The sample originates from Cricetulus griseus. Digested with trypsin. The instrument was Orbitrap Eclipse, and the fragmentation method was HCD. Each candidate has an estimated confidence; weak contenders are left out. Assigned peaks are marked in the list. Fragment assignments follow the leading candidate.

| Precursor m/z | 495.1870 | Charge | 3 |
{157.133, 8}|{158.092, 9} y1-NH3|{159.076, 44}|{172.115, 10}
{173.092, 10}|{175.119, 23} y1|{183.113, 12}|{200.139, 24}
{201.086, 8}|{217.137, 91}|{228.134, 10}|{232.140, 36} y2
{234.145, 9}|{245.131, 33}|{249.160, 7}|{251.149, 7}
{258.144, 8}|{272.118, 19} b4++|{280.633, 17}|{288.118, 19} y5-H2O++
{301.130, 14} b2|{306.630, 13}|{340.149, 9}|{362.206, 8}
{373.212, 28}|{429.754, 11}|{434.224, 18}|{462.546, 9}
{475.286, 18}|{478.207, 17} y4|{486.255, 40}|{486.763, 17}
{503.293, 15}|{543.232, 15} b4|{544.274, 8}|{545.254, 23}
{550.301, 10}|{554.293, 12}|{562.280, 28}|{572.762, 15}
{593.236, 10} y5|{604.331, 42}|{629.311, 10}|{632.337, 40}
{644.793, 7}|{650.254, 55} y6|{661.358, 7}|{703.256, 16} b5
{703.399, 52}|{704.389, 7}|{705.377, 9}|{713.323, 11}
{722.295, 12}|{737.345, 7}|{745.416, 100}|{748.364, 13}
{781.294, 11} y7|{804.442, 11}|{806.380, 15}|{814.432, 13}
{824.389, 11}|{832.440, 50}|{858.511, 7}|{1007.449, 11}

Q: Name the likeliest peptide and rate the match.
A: HYQNC[Carbamidomethyl]MGDMDGR
Estimated probability: 99%
Other candidates: n/a
Probably co-isolated: SAEVELQSK [z=2] - 159.076 -> b2; 234.145 -> y2; 362.206 -> y3; 475.286 -> y4; 604.331 -> y5; 629.311 -> b6; 703.399 -> y6; 832.440 -> y7